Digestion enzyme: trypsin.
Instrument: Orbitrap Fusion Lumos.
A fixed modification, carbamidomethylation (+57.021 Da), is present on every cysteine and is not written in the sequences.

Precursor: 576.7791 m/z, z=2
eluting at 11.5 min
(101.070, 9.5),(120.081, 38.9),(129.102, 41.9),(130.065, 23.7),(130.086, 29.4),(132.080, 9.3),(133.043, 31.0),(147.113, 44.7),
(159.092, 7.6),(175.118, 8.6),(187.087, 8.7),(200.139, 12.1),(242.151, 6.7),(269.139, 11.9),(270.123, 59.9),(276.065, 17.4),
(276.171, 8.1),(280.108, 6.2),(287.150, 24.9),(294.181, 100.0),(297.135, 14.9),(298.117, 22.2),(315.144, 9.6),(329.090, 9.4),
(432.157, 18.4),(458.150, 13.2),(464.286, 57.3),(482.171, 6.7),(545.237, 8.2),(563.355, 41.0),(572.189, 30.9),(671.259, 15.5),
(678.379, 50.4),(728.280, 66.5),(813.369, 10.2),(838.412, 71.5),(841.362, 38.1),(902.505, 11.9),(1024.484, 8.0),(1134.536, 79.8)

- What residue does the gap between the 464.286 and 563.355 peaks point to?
  Spacing 99.069 -> valine (V), residue mass 99.068.

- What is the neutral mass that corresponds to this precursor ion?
  Computed: 1151.544 Da. Method: (m/z − 1.00728) × 2.

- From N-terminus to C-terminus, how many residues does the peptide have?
  9 residues long.

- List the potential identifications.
  QWCDVGIFK
How sure: firm

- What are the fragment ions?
  y2	294.181
y7	838.412
b6-H2O	728.280
y4	464.286
y6	678.379
y1	147.113
y1-H2O	129.102
y5	563.355
Imm-F	120.081
b7-H2O	841.362
Imm-C(cam)	133.043
b4-H2O	572.189
y1-NH3	130.086
a2	287.150
b2-NH3	298.117
int. CDVG	432.157
int. CD	276.065
b5-H2O	671.259
b2-H2O	297.135
b3-NH3	458.150
b2	315.144
a1	101.070
y2-H2O	276.171
y8	1024.484
Imm-W	159.092

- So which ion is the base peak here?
  m/z 294.181, ion y2, the last 2 residues (FK), charge 1+.

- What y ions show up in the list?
  y1, y2, y4, y5, y6, y7 and y8.

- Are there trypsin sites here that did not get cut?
  None.